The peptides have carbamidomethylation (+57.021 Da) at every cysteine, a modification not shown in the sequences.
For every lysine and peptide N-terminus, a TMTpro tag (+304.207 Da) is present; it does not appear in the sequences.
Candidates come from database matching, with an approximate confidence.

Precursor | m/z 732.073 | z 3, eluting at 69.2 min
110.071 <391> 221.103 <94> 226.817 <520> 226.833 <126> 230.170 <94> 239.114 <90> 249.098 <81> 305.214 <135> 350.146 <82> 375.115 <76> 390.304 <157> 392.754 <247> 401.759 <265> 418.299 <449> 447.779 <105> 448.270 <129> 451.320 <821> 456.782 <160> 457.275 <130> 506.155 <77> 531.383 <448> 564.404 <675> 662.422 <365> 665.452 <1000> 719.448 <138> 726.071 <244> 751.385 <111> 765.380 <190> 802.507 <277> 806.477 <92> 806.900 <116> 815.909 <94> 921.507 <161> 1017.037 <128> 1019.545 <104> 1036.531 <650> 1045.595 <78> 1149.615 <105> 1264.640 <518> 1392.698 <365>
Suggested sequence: ILMGSDDIDQHTLK
Chance of being right: 0.99
Modifications: only the fixed ones
Formula: C83[13C]14H162N20[15N]4O30S
Monoisotopic mass: 2193.1960 Da
Explained intensity: 85%
Bond coverage: 13 of 13
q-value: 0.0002
Protein: Putative amidase (Bd2708, Q6MJR1)
Residues: 243-256
Protein's organism: Bdellovibrio bacteriovorus
Observed mass: 2193.197 Da
Stretches of unproven order: none
Labelled peaks:
m/z 110.07: imm(H)
m/z 221.10: int HT-H2O
m/z 239.11: int HT
m/z 305.21: tag ion
m/z 375.12: int GSDD
m/z 390.30: a1+
m/z 392.75: y4-H2O++
m/z 401.76: y4++
m/z 418.30: b1+
m/z 451.32: y1+
m/z 456.78: y5-H2O++
m/z 457.28: y5-NH3++
m/z 531.38: b2+
m/z 564.40: y2+
m/z 662.42: b3+
m/z 665.45: y3+
m/z 719.45: b4+
m/z 726.07: precursor-H2O+++
m/z 765.38: b11++
m/z 802.51: y4+
m/z 806.48: b5+
m/z 806.90: b12-H2O++
m/z 815.91: b12++
m/z 921.51: b6+
m/z 1036.53: b7+
m/z 1045.60: y6+
m/z 1149.62: b8+
m/z 1264.64: b9+
m/z 1392.70: b10+

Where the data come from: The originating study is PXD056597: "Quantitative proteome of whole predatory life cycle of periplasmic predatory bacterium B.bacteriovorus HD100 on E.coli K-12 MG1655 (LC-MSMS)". Biological source: Bdellovibrio bacteriovorus HD100. Sample conditions: strain: HD100 and K-12 MG1655; material: cell pellet; genotype: wild type; medium: Ca/HEPES buffer. Proteins were proteolysed with trypsin. These spectra were measured on Orbitrap Fusion Lumos.